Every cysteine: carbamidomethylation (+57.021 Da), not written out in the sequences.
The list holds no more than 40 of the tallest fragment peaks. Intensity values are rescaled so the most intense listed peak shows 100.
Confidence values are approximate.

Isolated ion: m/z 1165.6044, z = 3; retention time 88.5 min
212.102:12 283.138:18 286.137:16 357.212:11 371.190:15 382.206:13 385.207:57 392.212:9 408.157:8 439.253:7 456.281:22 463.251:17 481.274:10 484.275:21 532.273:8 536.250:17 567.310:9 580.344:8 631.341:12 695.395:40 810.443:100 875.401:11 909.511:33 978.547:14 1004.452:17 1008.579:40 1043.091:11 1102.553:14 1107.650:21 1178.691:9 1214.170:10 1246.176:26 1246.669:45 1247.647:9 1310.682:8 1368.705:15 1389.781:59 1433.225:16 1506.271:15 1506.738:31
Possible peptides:
- VGLDVFEDEPYM(+15.99)KPGLGELPNAVVVPHIASASK: 90%
Monoisotopic mass: 3493.7803 Da
Cleavages seen: 14 of 32
Order taken from the database: V1-D4, E7-D8, P10-K13, P14-L19, P20-N21, P26-I28, S30-K33
Annotated peaks: 392.212 is y4, 463.251 is y5, 810.443 is y8, 909.511 is y9, 1008.579 is y10, 1107.650 is y11, 1178.691 is y12, 1389.781 is y14, 695.395 is y14++, 978.547 is y20++, 1246.176 is y24++, 1310.682 is y25++, 1506.271 is y28++, 385.207 is b4, 484.275 is b5, 631.341 is b6, 1004.452 is b9, 1214.170 is y24-CH4SO++, 357.212 is a4, 456.281 is a5, 212.102 is int PN, 283.138 is int PNA, 286.137 is int GLD, 382.206 is int PNAV, 408.157 is int PYM(+15.99), 481.274 is int PNAVV, 536.250 is int PYM(+15.99)K, 567.310 is int PGLGEL, 580.344 is int PNAVVV, 1246.669 is y24++ isotope

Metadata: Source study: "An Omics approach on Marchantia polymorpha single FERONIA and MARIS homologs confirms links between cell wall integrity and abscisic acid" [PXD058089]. The sample derives from Marchantia polymorpha. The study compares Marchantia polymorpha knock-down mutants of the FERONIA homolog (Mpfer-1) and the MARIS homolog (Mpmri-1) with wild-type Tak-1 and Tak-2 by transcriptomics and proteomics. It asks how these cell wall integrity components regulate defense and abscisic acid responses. Conditions of this sample: run type: fraction series; material: thallus with rhizoids; pooled conditions: Tak-1, Tak-2, Mpfer-1, Mpmri-1; extract: strong cation exchange fractionation; fraction: SCX fraction 8. The digest was prepared with trypsin. Mass spectrometer: Q Exactive Plus. Fragmentation method: HCD.